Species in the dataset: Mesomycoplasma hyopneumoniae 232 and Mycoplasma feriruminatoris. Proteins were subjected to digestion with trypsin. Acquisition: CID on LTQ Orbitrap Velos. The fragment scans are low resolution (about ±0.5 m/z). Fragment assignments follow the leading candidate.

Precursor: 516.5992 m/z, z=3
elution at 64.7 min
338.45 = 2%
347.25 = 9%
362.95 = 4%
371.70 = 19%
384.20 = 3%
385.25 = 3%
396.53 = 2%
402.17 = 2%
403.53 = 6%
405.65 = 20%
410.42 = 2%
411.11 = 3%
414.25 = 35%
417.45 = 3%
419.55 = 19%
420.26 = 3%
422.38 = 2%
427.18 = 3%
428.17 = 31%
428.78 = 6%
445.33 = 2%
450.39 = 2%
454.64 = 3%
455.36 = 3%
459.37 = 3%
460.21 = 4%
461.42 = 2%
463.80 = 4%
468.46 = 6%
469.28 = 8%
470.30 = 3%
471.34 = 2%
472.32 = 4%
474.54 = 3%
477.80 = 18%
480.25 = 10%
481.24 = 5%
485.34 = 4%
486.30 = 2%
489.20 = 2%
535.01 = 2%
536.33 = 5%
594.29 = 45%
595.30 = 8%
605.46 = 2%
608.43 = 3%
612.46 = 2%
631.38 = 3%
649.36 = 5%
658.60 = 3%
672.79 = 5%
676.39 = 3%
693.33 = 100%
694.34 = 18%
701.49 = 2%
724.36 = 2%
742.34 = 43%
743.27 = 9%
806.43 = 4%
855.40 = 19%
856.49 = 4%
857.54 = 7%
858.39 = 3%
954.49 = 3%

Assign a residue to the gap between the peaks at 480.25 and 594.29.
Spacing 114.04 -> asparagine (N), residue mass 114.04.

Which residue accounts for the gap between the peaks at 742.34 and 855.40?
The interval measures 113.06 and matches leucine or isoleucine (L/I), residue mass 113.08.

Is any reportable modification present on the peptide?
No modification to report.

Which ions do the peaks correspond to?
y4 (480.25) | y5 +N (594.29) | y6 +V (693.33) | y6(2+) (347.25) | y7 +I (806.43) | b3 +NRI (384.20) | b6 +END (742.34) | b6(2+) (371.70) | b7 +I (855.40) | b7(2+) (428.17) | b8 +V (954.49) | b8(2+) (477.80) | b11(2+) +NFE (672.79) | b6-H2O (724.36) | b7-H2O(2+) or b7-NH3(2+) (419.55) | y5 13C (595.30) | y6 13C (694.34) | b6 13C (743.27) | b7 13C (856.49)

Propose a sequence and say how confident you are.
NRIENDIVNFEGK (0.99)

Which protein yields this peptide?
ABC transporter domain-containing protein (mhp395, Q600Q9, Mesomycoplasma hyopneumoniae), residues 361 to 373.

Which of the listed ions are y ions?
y4, y5, y6 and y7.

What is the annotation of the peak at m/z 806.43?
You are looking at y7 at m/z 806.43, which corresponds to the last 7 residues (IVNFEGK), charge 1+.